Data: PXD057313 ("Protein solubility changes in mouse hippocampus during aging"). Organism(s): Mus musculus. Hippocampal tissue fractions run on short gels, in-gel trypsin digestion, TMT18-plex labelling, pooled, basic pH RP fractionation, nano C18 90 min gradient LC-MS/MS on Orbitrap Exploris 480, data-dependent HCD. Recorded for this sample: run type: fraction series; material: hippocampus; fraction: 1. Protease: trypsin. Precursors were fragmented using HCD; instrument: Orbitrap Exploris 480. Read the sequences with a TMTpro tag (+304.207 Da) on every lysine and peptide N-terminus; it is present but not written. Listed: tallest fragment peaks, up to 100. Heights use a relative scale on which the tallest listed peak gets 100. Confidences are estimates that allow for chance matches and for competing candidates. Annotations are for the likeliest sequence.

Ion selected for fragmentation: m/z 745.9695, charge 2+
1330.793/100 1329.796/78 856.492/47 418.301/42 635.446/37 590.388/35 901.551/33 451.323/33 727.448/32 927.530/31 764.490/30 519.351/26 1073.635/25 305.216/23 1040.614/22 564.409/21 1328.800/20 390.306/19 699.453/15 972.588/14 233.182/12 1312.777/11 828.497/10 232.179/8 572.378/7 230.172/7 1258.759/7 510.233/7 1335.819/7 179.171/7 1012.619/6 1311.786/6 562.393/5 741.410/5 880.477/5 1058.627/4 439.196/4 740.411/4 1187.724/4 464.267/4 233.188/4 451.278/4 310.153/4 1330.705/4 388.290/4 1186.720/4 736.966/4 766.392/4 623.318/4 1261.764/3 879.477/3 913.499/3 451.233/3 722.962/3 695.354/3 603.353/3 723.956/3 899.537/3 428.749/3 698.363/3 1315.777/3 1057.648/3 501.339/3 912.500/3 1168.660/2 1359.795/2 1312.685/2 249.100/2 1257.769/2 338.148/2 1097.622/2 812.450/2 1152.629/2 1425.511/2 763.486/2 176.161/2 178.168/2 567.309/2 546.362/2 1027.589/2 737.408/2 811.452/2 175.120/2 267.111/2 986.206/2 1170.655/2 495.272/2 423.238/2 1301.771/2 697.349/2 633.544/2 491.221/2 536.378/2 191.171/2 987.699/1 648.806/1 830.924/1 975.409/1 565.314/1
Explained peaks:
* 451.32 = y1
* 564.41 = y2
* 635.45 = y3
* 764.49 = y4
* 901.55 = y5
* 451.28 = y5++
* 972.59 = y6
* 1073.64 = y7
* 418.30 = b1
* 519.35 = b2
* 590.39 = b3
* 727.45 = b4
* 856.49 = b5
* 428.75 = b5++
* 927.53 = b6
* 464.27 = b6++
* 1040.61 = b7
* 501.34 = b2-H2O
* 572.38 = b3-H2O
* 390.31 = a1
* 562.39 = a3
* 699.45 = a4
* 828.50 = a5
* 899.54 = a6
* 1012.62 = a7
* 736.97 = p-H2O++
* 249.10 = internal HE-H2O
* 267.11 = internal HE
* 310.15 = internal TAH
* 338.15 = internal AHE
* 439.20 = internal TAHE
* 451.23 = internal HEAL
* 305.22 = cleaved tag
Proposed peptide: ITAHEALK - confident, 99%
Mods: only the fixed ones | Calculated monoisotopic mass: 1489.9114 Da | Error: +8.8 ppm | Bond coverage: 7 of 7 | From protein: Calcium/calmodulin-dependent protein kinase type II subunit beta (Camk2b, P28652) | Location: 261-268 | Protein's organism: Mus musculus | Neutral mass: 1489.924 Da | Order not fixed by the main ion series: none